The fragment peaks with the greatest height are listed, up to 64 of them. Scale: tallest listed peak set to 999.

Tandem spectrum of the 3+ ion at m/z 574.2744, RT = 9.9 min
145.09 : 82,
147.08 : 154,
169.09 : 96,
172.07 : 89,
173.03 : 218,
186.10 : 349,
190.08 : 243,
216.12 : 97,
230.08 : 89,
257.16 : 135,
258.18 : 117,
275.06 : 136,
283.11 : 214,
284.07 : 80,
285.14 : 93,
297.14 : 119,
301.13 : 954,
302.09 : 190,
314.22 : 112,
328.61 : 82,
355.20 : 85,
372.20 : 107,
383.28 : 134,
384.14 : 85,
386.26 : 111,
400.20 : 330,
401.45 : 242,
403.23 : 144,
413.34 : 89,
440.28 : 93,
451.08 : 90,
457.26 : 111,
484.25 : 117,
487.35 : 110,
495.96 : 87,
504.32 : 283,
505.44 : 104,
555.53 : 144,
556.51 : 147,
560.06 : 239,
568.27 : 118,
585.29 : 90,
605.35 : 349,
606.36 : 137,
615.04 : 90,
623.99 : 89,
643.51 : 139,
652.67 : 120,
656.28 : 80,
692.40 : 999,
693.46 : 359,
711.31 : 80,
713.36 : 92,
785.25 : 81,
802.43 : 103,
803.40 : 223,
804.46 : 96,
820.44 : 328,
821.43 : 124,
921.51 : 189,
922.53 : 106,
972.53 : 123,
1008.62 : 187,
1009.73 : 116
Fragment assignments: {"147.08": "y1", "275.06": "y2", "403.23": "y3", "504.32": "y4", "605.35": "y5", "692.40": "y6", "820.44": "y7", "921.51": "y8", "1008.62": "y9", "711.31": "y13 2+", "173.03": "b2", "301.13": "b3", "400.20": "b4", "457.26": "b5", "585.29": "b6", "713.36": "b7", "257.16": "y2-H2O", "386.26": "y3-NH3", "802.43": "y7-H2O", "283.11": "b3-H2O", "145.09": "a2", "372.20": "a4", "803.40": "y15 2+ or y7-NH3", "505.44": "y4 M+1", "606.36": "y5 M+1", "693.46": "y6 M+1", "821.43": "y7 M+1", "922.53": "y8 M+1", "1009.73": "y9 M+1"}
Suggested sequence: DGQVGQQSTQSTTQQK 99%
PTMs: none
Elemental formula: C67H113N23O30
Theoretical neutral mass: 1719.8024 Da
Explained intensity: 60%
Protein match: Uncharacterized protein (Ccel_0135, B8I4G9)
Measured neutral mass: 1719.801 Da
Cleavage: one end was not made by the enzyme
Residues whose order the peaks leave open: D1-G2

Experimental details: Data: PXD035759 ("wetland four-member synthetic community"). Cell pellets lysed in SDS/DTT buffer at 60 °C, TCA/acetone precipitation, filter-aided sample preparation with Trypsin/LysC digestion; 2D-LC-MS/MS, label-free, on an Orbitrap instrument. Experimental condition: organism: Ruminiclostridium cellulolyticum + Desulfovibrio vulgaris + Methanospirillum hungatei + Methanosaeta concilii; strain: H10 + Hildenborough + JF-1 + GP6; material: cells (quad-culture cell pellet); medium: modified VM medium with 10 g/L cellulose. enzyme=trypsin. These are HCD spectra acquired on LTQ Orbitrap Elite. Fragment m/z values are accurate only to about 0.5.